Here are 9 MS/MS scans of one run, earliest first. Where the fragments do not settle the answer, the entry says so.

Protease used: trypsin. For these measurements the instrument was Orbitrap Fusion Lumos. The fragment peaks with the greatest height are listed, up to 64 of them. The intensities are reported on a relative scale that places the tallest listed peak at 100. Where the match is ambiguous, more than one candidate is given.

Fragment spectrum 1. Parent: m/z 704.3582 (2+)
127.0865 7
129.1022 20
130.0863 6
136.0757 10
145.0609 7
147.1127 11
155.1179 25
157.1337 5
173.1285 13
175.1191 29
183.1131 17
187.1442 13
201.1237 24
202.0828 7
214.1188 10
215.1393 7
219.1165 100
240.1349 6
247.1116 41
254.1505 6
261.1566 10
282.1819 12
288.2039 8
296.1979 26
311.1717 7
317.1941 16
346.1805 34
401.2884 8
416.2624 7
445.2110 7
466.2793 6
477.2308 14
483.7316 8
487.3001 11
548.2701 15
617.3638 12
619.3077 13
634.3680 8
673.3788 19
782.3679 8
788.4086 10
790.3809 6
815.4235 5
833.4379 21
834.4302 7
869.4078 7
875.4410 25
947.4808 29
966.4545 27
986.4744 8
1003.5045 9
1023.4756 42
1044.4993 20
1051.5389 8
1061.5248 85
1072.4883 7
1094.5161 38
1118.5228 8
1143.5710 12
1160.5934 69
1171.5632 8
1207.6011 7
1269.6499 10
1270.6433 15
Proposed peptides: {"M[Oxidation]VVNNESSEIIR selected as M+1": "90%"}
Monoisotopic mass: 1405.6871 Da
Bond coverage: 8 of 11
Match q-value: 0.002
Marked peaks:
127.0865 7 unassigned
129.1022 20 unassigned
130.0863 6 unassigned
136.0757 10 unassigned
145.0609 7 unassigned
147.1127 11 unassigned
155.1179 25 unassigned
157.1337 5 unassigned
173.1285 13 unassigned
175.1191 29 y1
183.1131 17 b2-CH4SO
187.1442 13 unassigned
201.1237 24 unassigned
202.0828 7 unassigned
214.1188 10 int(VN)
215.1393 7 unassigned
219.1165 100 a2
240.1349 6 unassigned
247.1116 41 b2
254.1505 6 unassigned
261.1566 10 unassigned
282.1819 12 b3-CH4SO
288.2039 8 y2
296.1979 26 unassigned
311.1717 7 unassigned
317.1941 16 unassigned
346.1805 34 b3
401.2884 8 y3
416.2624 7 unassigned
445.2110 7 unassigned
466.2793 6 unassigned
477.2308 14 unassigned
483.7316 8 unassigned
487.3001 11 unassigned
548.2701 15 unassigned
617.3638 12 y5
619.3077 13 unassigned
634.3680 8 unassigned
673.3788 19 unassigned
782.3679 8 unassigned
788.4086 10 unassigned
790.3809 6 unassigned
815.4235 5 y7-H2O
833.4379 21 y7
834.4302 7 unassigned
869.4078 7 unassigned
875.4410 25 unassigned
947.4808 29 y8
966.4545 27 unassigned
986.4744 8 unassigned
1003.5045 9 unassigned
1023.4756 42 unassigned
1044.4993 20 y9-NH3
1051.5389 8 unassigned
1061.5248 85 y9
1072.4883 7 unassigned
1094.5161 38 unassigned
1118.5228 8 unassigned
1143.5710 12 y10-NH3
1160.5934 69 y10
1171.5632 8 unassigned
1207.6011 7 unassigned
1269.6499 10 unassigned
1270.6433 15 unassigned

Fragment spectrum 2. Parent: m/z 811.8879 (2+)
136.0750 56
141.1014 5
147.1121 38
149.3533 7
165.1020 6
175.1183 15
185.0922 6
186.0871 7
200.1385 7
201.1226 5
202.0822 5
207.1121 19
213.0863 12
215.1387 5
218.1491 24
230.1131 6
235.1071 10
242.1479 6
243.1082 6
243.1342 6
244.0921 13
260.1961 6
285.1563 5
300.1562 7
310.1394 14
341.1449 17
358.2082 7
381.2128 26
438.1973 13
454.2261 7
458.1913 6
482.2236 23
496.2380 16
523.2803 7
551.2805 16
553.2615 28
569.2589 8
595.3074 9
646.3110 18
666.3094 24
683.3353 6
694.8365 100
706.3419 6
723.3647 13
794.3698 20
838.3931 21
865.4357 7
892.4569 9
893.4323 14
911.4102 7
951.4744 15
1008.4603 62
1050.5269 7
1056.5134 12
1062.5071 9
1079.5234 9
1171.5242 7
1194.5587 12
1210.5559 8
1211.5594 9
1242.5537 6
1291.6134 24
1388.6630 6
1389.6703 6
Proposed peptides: {"YAPPDQIDQVDYAK": "99%"}
Monoisotopic mass: 1621.7624 Da
Precursor error: -0.7 ppm
Bond coverage: 12 of 13
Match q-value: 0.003
Cleavage: one end was not made by the enzyme
Marked peaks:
136.0750 56 Y immonium
141.1014 5 unassigned
147.1121 38 y1
149.3533 7 unassigned
165.1020 6 unassigned
175.1183 15 unassigned
185.0922 6 int(PD-CO)
186.0871 7 unassigned
200.1385 7 y2-H2O
201.1226 5 y2-NH3
202.0822 5 unassigned
207.1121 19 a2
213.0863 12 int(PD)
215.1387 5 unassigned
218.1491 24 y2
230.1131 6 unassigned
235.1071 10 b2
242.1479 6 int(QI)
243.1082 6 unassigned
243.1342 6 unassigned
244.0921 13 int(DQ)
260.1961 6 unassigned
285.1563 5 unassigned
300.1562 7 unassigned
310.1394 14 int(PPD)
341.1449 17 int(PDQ)
358.2082 7 unassigned
381.2128 26 y3
438.1973 13 int(PPDQ)
454.2261 7 int(PDQI)
458.1913 6 unassigned
482.2236 23 unassigned
496.2380 16 y4
523.2803 7 unassigned
551.2805 16 int(PPDQI)
553.2615 28 unassigned
569.2589 8 int(PDQID)
595.3074 9 y5
646.3110 18 y11 2+
666.3094 24 int(PPDQID)
683.3353 6 unassigned
694.8365 100 y12 2+
706.3419 6 y6-NH3
723.3647 13 y6
794.3698 20 unassigned
838.3931 21 y7
865.4357 7 unassigned
892.4569 9 unassigned
893.4323 14 unassigned
911.4102 7 unassigned
951.4744 15 y8
1008.4603 62 unassigned
1050.5269 7 unassigned
1056.5134 12 unassigned
1062.5071 9 y9-NH3
1079.5234 9 y9
1171.5242 7 unassigned
1194.5587 12 y10
1210.5559 8 unassigned
1211.5594 9 unassigned
1242.5537 6 b11
1291.6134 24 y11
1388.6630 6 y12
1389.6703 6 y12 isotope

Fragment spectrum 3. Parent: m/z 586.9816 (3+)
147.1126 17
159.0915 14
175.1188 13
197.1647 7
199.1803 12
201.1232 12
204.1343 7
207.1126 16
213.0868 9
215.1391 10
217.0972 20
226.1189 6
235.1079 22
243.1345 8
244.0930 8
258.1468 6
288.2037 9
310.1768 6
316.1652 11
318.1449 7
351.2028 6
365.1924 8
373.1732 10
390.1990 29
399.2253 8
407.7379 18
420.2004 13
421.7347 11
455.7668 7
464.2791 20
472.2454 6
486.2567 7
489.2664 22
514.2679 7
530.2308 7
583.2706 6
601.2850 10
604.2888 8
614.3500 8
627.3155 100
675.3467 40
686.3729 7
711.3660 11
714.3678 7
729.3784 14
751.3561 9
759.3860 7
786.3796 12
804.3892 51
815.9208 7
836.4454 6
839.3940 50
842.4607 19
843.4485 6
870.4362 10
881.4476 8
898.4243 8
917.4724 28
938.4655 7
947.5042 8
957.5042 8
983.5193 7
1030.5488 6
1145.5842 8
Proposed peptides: no peptide assigned

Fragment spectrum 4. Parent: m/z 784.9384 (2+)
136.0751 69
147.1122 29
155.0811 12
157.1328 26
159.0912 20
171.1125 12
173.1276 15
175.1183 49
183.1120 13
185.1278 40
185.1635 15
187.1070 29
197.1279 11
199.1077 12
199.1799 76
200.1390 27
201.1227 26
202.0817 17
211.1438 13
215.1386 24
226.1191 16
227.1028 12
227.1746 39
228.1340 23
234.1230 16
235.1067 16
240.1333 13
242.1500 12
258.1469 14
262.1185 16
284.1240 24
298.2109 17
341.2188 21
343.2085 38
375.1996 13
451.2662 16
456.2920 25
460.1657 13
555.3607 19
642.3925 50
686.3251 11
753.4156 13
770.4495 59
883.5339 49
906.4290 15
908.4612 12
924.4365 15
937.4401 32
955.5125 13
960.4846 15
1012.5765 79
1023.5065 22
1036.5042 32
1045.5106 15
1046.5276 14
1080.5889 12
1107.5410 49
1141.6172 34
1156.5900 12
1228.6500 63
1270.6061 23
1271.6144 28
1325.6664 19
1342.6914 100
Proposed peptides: {"LINSEEIQSVIRPA": "99%"}
Monoisotopic mass: 1567.8570 Da
Precursor error: +3.4 ppm
Bond coverage: 11 of 13
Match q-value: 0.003
Cleavage: one end was not made by the enzyme
Marked peaks:
136.0751 69 unassigned
147.1122 29 unassigned
155.0811 12 unassigned
157.1328 26 unassigned
159.0912 20 unassigned
171.1125 12 unassigned
173.1276 15 unassigned
175.1183 49 unassigned
183.1120 13 unassigned
185.1278 40 unassigned
185.1635 15 unassigned
187.1070 29 y2
197.1279 11 unassigned
199.1077 12 unassigned
199.1799 76 a2
200.1390 27 int(IN-CO)
201.1227 26 unassigned
202.0817 17 int(NS)
211.1438 13 unassigned
215.1386 24 unassigned
226.1191 16 unassigned
227.1028 12 unassigned
227.1746 39 b2
228.1340 23 int(IN)
234.1230 16 unassigned
235.1067 16 unassigned
240.1333 13 unassigned
242.1500 12 int(IQ)
258.1469 14 unassigned
262.1185 16 unassigned
284.1240 24 unassigned
298.2109 17 unassigned
341.2188 21 b3
343.2085 38 y3
375.1996 13 unassigned
451.2662 16 unassigned
456.2920 25 y4
460.1657 13 int(NSEE)
555.3607 19 y5
642.3925 50 y6
686.3251 11 unassigned
753.4156 13 unassigned
770.4495 59 y7
883.5339 49 y8
906.4290 15 unassigned
908.4612 12 unassigned
924.4365 15 unassigned
937.4401 32 unassigned
955.5125 13 unassigned
960.4846 15 unassigned
1012.5765 79 y9
1023.5065 22 unassigned
1036.5042 32 unassigned
1045.5106 15 unassigned
1046.5276 14 unassigned
1080.5889 12 unassigned
1107.5410 49 unassigned
1141.6172 34 y10
1156.5900 12 unassigned
1228.6500 63 y11
1270.6061 23 unassigned
1271.6144 28 unassigned
1325.6664 19 y12-NH3
1342.6914 100 y12

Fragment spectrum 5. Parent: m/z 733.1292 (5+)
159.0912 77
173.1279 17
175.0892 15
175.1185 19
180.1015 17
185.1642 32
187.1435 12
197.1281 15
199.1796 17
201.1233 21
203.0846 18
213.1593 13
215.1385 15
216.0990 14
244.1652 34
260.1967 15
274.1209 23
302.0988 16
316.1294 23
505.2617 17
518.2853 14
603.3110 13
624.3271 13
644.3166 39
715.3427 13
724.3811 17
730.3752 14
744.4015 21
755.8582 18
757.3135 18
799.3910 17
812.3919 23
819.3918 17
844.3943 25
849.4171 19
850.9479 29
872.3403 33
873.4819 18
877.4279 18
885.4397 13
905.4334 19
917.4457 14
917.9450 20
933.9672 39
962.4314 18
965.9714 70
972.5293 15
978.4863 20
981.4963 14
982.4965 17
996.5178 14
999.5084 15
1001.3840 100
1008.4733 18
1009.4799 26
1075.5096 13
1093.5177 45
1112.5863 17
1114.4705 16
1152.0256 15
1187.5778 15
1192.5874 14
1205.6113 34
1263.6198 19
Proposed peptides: {"KPDDWDDEIDGEWEPPM[Oxidation]IDNPDYKGEWKPK selected as M+1": "90%"}
Monoisotopic mass: 3659.6039 Da
Bond coverage: 10 of 29
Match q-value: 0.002
Marked peaks:
159.0912 77 W immonium
173.1279 17 unassigned
175.0892 15 unassigned
175.1185 19 unassigned
180.1015 17 unassigned
185.1642 32 unassigned
187.1435 12 unassigned
197.1281 15 unassigned
199.1796 17 unassigned
201.1233 21 unassigned
203.0846 18 unassigned
213.1593 13 unassigned
215.1385 15 unassigned
216.0990 14 unassigned
244.1652 34 y2
260.1967 15 unassigned
274.1209 23 unassigned
302.0988 16 int(DGE)
316.1294 23 unassigned
505.2617 17 unassigned
518.2853 14 y8 2+
603.3110 13 unassigned
624.3271 13 y10 2+
644.3166 39 y16 3+
715.3427 13 unassigned
724.3811 17 unassigned
730.3752 14 unassigned
744.4015 21 y6
755.8582 18 unassigned
757.3135 18 b6
799.3910 17 unassigned
812.3919 23 unassigned
819.3918 17 unassigned
844.3943 25 unassigned
849.4171 19 unassigned
850.9479 29 unassigned
872.3403 33 b7
873.4819 18 unassigned
877.4279 18 unassigned
885.4397 13 y15-CH4SO 2+
905.4334 19 unassigned
917.4457 14 y15 2+
917.9450 20 y15 2+ isotope
933.9672 39 y16-CH4SO 2+
962.4314 18 unassigned
965.9714 70 y16 2+
972.5293 15 unassigned
978.4863 20 unassigned
981.4963 14 unassigned
982.4965 17 unassigned
996.5178 14 unassigned
999.5084 15 unassigned
1001.3840 100 b8
1008.4733 18 unassigned
1009.4799 26 unassigned
1075.5096 13 unassigned
1093.5177 45 unassigned
1112.5863 17 unassigned
1114.4705 16 b9
1152.0256 15 unassigned
1187.5778 15 unassigned
1192.5874 14 unassigned
1205.6113 34 unassigned
1263.6198 19 unassigned

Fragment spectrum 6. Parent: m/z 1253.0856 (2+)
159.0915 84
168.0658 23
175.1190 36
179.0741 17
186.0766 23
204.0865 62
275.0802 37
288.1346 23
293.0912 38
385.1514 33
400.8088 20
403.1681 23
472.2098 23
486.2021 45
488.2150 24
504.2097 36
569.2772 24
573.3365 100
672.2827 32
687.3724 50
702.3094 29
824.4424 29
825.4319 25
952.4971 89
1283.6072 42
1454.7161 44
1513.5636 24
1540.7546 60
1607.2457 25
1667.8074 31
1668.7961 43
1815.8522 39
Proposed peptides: {"DTWTWFQSGIN[Deamidated]TDGAHNPVTTR": "90%"}
Monoisotopic mass: 2504.1357 Da
Precursor error: +8.4 ppm
Bond coverage: 11 of 21
Marked peaks:
159.0915 84 W immonium
168.0658 23 unassigned
175.1190 36 y1
179.0741 17 unassigned
186.0766 23 unassigned
204.0865 62 unassigned
275.0802 37 unassigned
288.1346 23 int(TW)
293.0912 38 unassigned
385.1514 33 b3-H2O
400.8088 20 unassigned
403.1681 23 b3
472.2098 23 unassigned
486.2021 45 b4-H2O
488.2150 24 unassigned
504.2097 36 b4
569.2772 24 unassigned
573.3365 100 y5
672.2827 32 b5-H2O
687.3724 50 y6
702.3094 29 unassigned
824.4424 29 y7
825.4319 25 unassigned
952.4971 89 y9
1283.6072 42 y12
1454.7161 44 unassigned
1513.5636 24 unassigned
1540.7546 60 y15
1607.2457 25 unassigned
1667.8074 31 unassigned
1668.7961 43 y16
1815.8522 39 y17

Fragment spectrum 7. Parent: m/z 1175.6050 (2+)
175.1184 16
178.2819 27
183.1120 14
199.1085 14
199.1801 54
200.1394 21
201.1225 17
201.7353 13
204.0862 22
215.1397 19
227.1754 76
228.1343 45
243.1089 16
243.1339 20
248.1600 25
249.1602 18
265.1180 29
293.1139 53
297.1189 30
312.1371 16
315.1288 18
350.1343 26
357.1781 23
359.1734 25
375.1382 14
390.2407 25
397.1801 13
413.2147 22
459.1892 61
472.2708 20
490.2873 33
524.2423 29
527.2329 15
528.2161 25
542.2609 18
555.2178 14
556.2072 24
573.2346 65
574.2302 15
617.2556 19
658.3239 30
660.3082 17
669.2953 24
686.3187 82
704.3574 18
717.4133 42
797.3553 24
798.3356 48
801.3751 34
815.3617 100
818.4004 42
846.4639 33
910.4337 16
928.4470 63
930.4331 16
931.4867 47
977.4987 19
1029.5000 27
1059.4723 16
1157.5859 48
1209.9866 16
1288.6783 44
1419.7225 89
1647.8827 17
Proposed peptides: {"ILYEGQNIMIPTMENLE[Methyl]VTK": "85%"}
Monoisotopic mass: 2349.1960 Da
Precursor error: -0.2 ppm
Bond coverage: 11 of 19
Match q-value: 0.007
Marked peaks:
175.1184 16 unassigned
178.2819 27 unassigned
183.1120 14 unassigned
199.1085 14 unassigned
199.1801 54 a2
200.1394 21 unassigned
201.1225 17 unassigned
201.7353 13 unassigned
204.0862 22 unassigned
215.1397 19 unassigned
227.1754 76 b2
228.1343 45 unassigned
243.1089 16 unassigned
243.1339 20 unassigned
248.1600 25 y2
249.1602 18 unassigned
265.1180 29 unassigned
293.1139 53 unassigned
297.1189 30 int(EGQ-H2O)
312.1371 16 unassigned
315.1288 18 int(EGQ)
350.1343 26 int(YEG)
357.1781 23 int(ENL)
359.1734 25 int(NIM)
375.1382 14 unassigned
390.2407 25 b3
397.1801 13 unassigned
413.2147 22 int(GQNI)
459.1892 61 int(PTME)
472.2708 20 y4-H2O
490.2873 33 y4
524.2423 29 unassigned
527.2329 15 unassigned
528.2161 25 unassigned
542.2609 18 unassigned
555.2178 14 unassigned
556.2072 24 unassigned
573.2346 65 int(PTMEN)
574.2302 15 unassigned
617.2556 19 unassigned
658.3239 30 unassigned
660.3082 17 unassigned
669.2953 24 unassigned
686.3187 82 int(PTMENL)
704.3574 18 b6
717.4133 42 y6
797.3553 24 unassigned
798.3356 48 unassigned
801.3751 34 b7-NH3
815.3617 100 unassigned
818.4004 42 b7
846.4639 33 y7
910.4337 16 unassigned
928.4470 63 unassigned
930.4331 16 unassigned
931.4867 47 b8
977.4987 19 y8
1029.5000 27 unassigned
1059.4723 16 unassigned
1157.5859 48 unassigned
1209.9866 16 unassigned
1288.6783 44 y11
1419.7225 89 y12
1647.8827 17 unassigned

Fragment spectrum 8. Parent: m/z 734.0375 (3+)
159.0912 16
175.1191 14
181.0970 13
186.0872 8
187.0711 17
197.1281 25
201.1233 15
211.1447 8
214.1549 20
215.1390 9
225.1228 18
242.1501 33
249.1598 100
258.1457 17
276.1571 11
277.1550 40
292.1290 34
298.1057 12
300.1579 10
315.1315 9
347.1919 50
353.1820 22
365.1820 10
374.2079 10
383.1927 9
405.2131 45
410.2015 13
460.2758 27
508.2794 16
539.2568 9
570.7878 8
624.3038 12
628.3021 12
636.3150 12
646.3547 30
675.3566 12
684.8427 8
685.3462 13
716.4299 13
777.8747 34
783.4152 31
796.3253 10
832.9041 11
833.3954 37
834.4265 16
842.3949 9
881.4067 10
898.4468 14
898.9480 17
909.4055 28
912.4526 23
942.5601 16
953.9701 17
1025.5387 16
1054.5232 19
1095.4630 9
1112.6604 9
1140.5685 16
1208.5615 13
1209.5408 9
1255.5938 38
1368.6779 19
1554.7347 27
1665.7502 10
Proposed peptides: {"LYQLQGEIDDLEHWIAQ[Deamidated]K": "99%"}
Monoisotopic mass: 2199.0848 Da
Precursor error: +2.7 ppm
Bond coverage: 13 of 17
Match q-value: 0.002
Marked peaks:
159.0912 16 W immonium
175.1191 14 unassigned
181.0970 13 unassigned
186.0872 8 int(QG)
187.0711 17 int(GE)
197.1281 25 unassigned
201.1233 15 unassigned
211.1447 8 unassigned
214.1549 20 int(QL-CO)
215.1390 9 unassigned
225.1228 18 unassigned
242.1501 33 int(QL)
249.1598 100 a2
258.1457 17 y2-H2O
276.1571 11 y2
277.1550 40 b2
292.1290 34 int(YQ)
298.1057 12 unassigned
300.1579 10 unassigned
315.1315 9 int(QGE)
347.1919 50 y3
353.1820 22 unassigned
365.1820 10 unassigned
374.2079 10 unassigned
383.1927 9 unassigned
405.2131 45 b3
410.2015 13 unassigned
460.2758 27 y4
508.2794 16 unassigned
539.2568 9 unassigned
570.7878 8 y9 2+
624.3038 12 unassigned
628.3021 12 y10 2+
636.3150 12 unassigned
646.3547 30 b5
675.3566 12 unassigned
684.8427 8 y11 2+
685.3462 13 y11 2+ isotope
716.4299 13 unassigned
777.8747 34 b13 2+
783.4152 31 y6
796.3253 10 unassigned
832.9041 11 y14-H2O 2+
833.3954 37 y14-NH3 2+
834.4265 16 unassigned
842.3949 9 unassigned
881.4067 10 unassigned
898.4468 14 y15 2+
898.9480 17 y15 2+ isotope
909.4055 28 unassigned
912.4526 23 y7
942.5601 16 unassigned
953.9701 17 b16-H2O 2+
1025.5387 16 y8
1054.5232 19 unassigned
1095.4630 9 unassigned
1112.6604 9 unassigned
1140.5685 16 y9
1208.5615 13 unassigned
1209.5408 9 unassigned
1255.5938 38 y10
1368.6779 19 y11
1554.7347 27 b13
1665.7502 10 unassigned

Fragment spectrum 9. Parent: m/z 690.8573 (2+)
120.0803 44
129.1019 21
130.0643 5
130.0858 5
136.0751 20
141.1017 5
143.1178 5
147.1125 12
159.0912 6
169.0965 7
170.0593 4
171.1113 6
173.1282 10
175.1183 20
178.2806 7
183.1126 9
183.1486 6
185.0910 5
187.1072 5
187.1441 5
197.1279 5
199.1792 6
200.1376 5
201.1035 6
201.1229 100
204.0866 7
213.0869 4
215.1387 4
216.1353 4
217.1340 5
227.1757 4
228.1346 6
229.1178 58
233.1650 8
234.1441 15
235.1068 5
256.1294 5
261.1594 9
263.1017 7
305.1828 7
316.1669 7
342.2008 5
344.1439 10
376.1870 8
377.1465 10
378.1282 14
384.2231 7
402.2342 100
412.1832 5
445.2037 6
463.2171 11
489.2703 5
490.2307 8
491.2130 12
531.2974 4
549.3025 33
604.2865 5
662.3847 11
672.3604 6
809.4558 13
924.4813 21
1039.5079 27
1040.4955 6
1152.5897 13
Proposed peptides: {"DLLDDFLFPASK": "98%"}
Monoisotopic mass: 1379.6973 Da
Precursor error: +2.0 ppm
Bond coverage: 10 of 11
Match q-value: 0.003
Marked peaks:
120.0803 44 F immonium
129.1019 21 y1-H2O
130.0643 5 unassigned
130.0858 5 y1-NH3
136.0751 20 unassigned
141.1017 5 int(PA-CO)
143.1178 5 unassigned
147.1125 12 y1
159.0912 6 unassigned
169.0965 7 int(PA)
170.0593 4 unassigned
171.1113 6 unassigned
173.1282 10 unassigned
175.1183 20 unassigned
178.2806 7 unassigned
183.1126 9 unassigned
183.1486 6 unassigned
185.0910 5 unassigned
187.1072 5 unassigned
187.1441 5 unassigned
197.1279 5 unassigned
199.1792 6 int(LL-CO)
200.1376 5 unassigned
201.1035 6 unassigned
201.1229 100 a2
204.0866 7 unassigned
213.0869 4 unassigned
215.1387 4 unassigned
216.1353 4 y2-H2O
217.1340 5 unassigned
227.1757 4 int(LL)
228.1346 6 unassigned
229.1178 58 b2
233.1650 8 int(FL-CO)
234.1441 15 y2
235.1068 5 int(DF-CO)
256.1294 5 int(PAS)
261.1594 9 int(FL)
263.1017 7 int(DF)
305.1828 7 y3
316.1669 7 int(FPA)
342.2008 5 b3
344.1439 10 int(LDD)
376.1870 8 int(DFL)
377.1465 10 unassigned
378.1282 14 int(DDF)
384.2231 7 y4-H2O
402.2342 100 y4
412.1832 5 unassigned
445.2037 6 unassigned
463.2171 11 unassigned
489.2703 5 unassigned
490.2307 8 unassigned
491.2130 12 int(LDDF)
531.2974 4 y5-H2O
549.3025 33 y5
604.2865 5 unassigned
662.3847 11 y6
672.3604 6 unassigned
809.4558 13 y7
924.4813 21 y8
1039.5079 27 y9
1040.4955 6 unassigned
1152.5897 13 y10